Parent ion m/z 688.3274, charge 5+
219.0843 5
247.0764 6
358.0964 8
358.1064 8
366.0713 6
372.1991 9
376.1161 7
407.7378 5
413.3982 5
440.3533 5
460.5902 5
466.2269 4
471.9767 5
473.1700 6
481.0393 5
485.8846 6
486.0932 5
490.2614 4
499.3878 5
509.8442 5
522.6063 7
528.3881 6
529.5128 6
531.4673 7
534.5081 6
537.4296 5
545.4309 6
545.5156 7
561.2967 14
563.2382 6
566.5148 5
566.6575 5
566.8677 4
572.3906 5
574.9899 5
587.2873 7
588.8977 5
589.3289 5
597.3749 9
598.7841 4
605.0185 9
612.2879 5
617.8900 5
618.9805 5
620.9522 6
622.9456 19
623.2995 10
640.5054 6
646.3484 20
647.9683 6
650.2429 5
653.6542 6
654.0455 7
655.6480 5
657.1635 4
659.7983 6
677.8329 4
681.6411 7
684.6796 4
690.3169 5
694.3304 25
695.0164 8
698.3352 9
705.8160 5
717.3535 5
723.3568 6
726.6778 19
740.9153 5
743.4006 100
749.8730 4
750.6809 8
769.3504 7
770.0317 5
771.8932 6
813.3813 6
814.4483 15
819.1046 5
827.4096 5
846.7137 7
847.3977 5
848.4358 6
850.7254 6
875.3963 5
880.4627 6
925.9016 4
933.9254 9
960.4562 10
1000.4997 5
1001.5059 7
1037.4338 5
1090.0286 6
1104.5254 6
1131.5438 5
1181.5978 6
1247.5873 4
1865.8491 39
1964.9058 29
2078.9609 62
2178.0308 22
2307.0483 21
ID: KNHEEEMNALRGQVGGDVNVEMDAAPGVDLSR (90%)
Theoretical neutral mass: 3436.6100 Da | Error: -2.7 ppm | Backbone bonds with an ion: 13 of 31 | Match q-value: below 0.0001 | Neutral mass: 3436.601 Da
Assigned peaks: 358.1064 int. EMD-H2O | 372.1991 y7++ | 376.1161 int. EMD | 490.2614 y4 | 589.3289 y5 | 646.3484 y6 | 655.6480 b18+++ | 726.6778 b20+++ | 743.4006 y7 | 769.3504 b13++ | 813.3813 b22+++ | 814.4483 y8 | 847.3977 b15++ | 875.3963 b24+++ | 1000.4997 y10 | 1131.5438 y11 | 1865.8491 b17 | 1964.9058 b18 | 2078.9609 b19 | 2178.0308 b20 | 2307.0483 b21

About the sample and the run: Origin (species): Homo sapiens. The sample: strain: FreeStyle 293-F; material: cells; treatment: glucagon (1-29); dose: 1 µM; time: 10 min. Protease used: trypsin.